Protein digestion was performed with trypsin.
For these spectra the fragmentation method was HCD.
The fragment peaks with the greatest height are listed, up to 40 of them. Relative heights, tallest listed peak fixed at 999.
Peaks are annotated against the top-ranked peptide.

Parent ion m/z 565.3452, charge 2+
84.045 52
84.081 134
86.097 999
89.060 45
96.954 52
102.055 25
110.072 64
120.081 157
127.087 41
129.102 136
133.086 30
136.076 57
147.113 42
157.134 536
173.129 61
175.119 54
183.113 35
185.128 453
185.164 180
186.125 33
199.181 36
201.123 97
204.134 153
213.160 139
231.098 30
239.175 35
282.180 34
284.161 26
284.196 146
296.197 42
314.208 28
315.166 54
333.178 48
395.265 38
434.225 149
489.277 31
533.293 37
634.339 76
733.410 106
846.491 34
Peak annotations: y1 +K (147.113), y2 +G (204.134), y3 +E (333.178), y4 +T (434.225), y5 +V (533.293), y6 +T (634.339), y7 +V (733.410), y8 +I (846.491), b2 +AI (185.128), b3 +V (284.196), y1-H2O (129.102), y2-H2O (186.125), y3-H2O (315.166), a2 (157.134), internal VT-CO (173.129), internal VT-H2O (183.113), internal IV-CO (185.164), internal VT (201.123), internal IV (213.160), internal TE (231.098), internal IVT-H2O (296.197), internal IVT (314.208), Imm-E-H2O (84.045), Imm-K-NH3 (84.081), Imm-L/I (86.097), Imm-E (102.055)
Rank 1: AIVIVTVTEGK
Reliability: 0.99
Other contenders: none close
Modifications: none
Molecular formula: C51H92N12O16
Mass error: +0.4 ppm
Intensity explained: 85%
Bonds covered: 9 of 10
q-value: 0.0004
Observed mass: 1128.676 Da
Order not fixed by the main ion series: A1-I2